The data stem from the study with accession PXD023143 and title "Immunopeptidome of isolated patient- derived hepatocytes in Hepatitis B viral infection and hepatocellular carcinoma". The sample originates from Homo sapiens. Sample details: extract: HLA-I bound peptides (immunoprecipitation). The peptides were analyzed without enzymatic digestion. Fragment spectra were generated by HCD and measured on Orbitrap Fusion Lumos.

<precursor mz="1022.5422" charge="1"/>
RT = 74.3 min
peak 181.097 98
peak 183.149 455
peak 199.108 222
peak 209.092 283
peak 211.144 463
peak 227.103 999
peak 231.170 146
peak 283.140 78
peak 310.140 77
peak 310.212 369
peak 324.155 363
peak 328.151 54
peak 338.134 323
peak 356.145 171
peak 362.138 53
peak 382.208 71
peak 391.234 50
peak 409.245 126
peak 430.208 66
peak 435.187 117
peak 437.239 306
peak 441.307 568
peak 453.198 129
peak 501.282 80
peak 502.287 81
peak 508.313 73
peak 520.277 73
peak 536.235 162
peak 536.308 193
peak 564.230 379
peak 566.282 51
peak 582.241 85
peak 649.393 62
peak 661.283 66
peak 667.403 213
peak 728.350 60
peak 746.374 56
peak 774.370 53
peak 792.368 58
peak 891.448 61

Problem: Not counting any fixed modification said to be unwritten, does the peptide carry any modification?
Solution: None to report.

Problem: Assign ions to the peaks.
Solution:
183.149: internal PI-CO
199.108: a2
211.144: internal PI
227.103: b2
231.170: y2
310.212: internal PIV
324.155: internal PEP
328.151: a3
356.145: b3
435.187: b4-H2O
437.239: internal PEPI
441.307: y4
453.198: b4
536.308: internal PEPIV
564.230: b5-H2O
582.241: b5
649.393: y6-H2O
661.283: b6-H2O
667.403: y6
774.370: b7-H2O
891.448: b8

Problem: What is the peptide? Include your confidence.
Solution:
#1 EPEPEPIVL - very high, 99%